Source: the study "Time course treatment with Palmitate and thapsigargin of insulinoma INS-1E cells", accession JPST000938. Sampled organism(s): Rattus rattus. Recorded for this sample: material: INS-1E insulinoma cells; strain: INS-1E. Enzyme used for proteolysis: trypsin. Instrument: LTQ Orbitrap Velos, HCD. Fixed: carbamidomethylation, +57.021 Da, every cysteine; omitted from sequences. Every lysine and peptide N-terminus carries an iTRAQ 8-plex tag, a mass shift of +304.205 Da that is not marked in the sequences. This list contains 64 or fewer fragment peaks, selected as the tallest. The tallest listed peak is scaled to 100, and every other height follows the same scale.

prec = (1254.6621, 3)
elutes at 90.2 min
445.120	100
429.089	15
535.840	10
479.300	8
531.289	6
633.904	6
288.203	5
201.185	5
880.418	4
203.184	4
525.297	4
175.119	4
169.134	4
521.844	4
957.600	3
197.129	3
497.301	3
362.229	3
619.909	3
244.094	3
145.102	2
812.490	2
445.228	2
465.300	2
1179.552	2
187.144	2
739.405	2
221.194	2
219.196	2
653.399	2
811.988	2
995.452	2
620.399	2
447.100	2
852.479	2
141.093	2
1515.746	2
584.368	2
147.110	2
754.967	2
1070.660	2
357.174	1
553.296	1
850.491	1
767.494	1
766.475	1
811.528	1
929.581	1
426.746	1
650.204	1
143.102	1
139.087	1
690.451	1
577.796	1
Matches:
1. GYKIPVIENLGATLDQFDAIDFSDNEIR [99%]
Chemical formula: C155[13C]14H265N41[15N]2O53
Share of listed intensity explained: 30%
What each peak is: 175.119 y1 | 288.203 y2 | 531.289 y4 | 880.418 y7 | 995.452 y8 | 1179.552 y10 | 362.229 b1 | 525.297 b2 | 957.600 b3 | 479.300 b3^2+ | 1070.660 b4 | 535.840 b4^2+ | 584.368 b5^2+ | 633.904 b6^2+ | 690.451 b7^2+ | 754.967 b8^2+ | 811.988 b9^2+ | 497.301 a2 | 929.581 a3 | 357.174 int(IEN) | 553.296 int(PVIEN) | 812.490 b9^2+ M+1